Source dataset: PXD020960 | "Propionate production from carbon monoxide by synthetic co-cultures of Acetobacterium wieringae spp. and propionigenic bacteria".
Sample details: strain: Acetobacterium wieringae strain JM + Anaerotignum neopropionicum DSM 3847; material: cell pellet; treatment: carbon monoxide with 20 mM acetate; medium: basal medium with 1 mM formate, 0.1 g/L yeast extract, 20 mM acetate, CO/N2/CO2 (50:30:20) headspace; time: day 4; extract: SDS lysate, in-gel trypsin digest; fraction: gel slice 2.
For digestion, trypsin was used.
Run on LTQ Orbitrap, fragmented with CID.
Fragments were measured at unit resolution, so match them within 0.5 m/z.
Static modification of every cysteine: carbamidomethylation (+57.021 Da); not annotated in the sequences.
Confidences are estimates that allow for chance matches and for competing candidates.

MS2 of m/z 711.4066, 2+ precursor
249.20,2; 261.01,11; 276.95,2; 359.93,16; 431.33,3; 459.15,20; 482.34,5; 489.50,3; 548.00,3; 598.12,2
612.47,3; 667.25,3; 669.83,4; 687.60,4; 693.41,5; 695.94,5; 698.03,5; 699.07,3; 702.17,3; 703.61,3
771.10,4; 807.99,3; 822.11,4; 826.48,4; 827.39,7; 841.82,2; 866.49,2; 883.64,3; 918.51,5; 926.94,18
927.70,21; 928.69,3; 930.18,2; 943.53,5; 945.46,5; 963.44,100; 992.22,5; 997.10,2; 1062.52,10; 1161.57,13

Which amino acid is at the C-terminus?
K (lysine).

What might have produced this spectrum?
LFVVPFTEIQTK
ID confidence: 99%
Other possibilities: none in contention

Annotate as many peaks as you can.
m/z 261.01: b2
m/z 431.33: a4
m/z 459.15: b4
m/z 482.34: y8++
m/z 866.49: y7
m/z 945.46: y8-H2O
m/z 963.44: y8
m/z 1062.52: y9
m/z 1161.57: y10

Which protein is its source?
Probable tRNA sulfurtransferase (thiI, A0A1F2PK60, Acetobacterium wieringae), residues 236 to 247.

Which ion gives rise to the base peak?
The peak at m/z 963.44 is y8: the last 8 residues (PFTEIQTK), charge 1+.

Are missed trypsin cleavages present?
No site was missed.